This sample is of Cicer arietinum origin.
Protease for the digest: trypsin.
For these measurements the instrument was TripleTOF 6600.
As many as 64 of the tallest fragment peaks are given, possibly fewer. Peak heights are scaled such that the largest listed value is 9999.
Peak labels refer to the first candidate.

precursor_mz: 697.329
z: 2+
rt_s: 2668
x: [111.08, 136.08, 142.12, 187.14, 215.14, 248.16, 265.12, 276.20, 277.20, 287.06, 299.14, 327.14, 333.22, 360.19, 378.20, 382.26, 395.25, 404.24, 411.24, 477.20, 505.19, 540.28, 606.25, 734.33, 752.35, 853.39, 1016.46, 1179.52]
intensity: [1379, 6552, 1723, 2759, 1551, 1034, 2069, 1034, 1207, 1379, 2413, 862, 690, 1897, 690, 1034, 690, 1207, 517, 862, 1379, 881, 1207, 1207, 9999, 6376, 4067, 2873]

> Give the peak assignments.
y2 at 248.16; y6 at 752.35; y7 at 853.39; y8 at 1016.46; y9 at 1179.52; b2 at 215.14; b3 at 378.20; y6-H2O at 734.33; b3-H2O at 360.19; a2 at 187.14; internal TY at 265.12; internal YTPD at 477.20; internal PDYE at 505.19; Imm-Y at 136.08

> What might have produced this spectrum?
LTYYTPDYETK
Probability: 0.99

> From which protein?
Ribulose bisphosphate carboxylase large chain (rbcL, B5LMK8), residues 22 to 32.

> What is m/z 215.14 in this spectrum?
The annotation at m/z 215.14 is b2, which stands for the first 2 residues (LT), charge 1+.

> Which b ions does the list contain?
b2 and b3.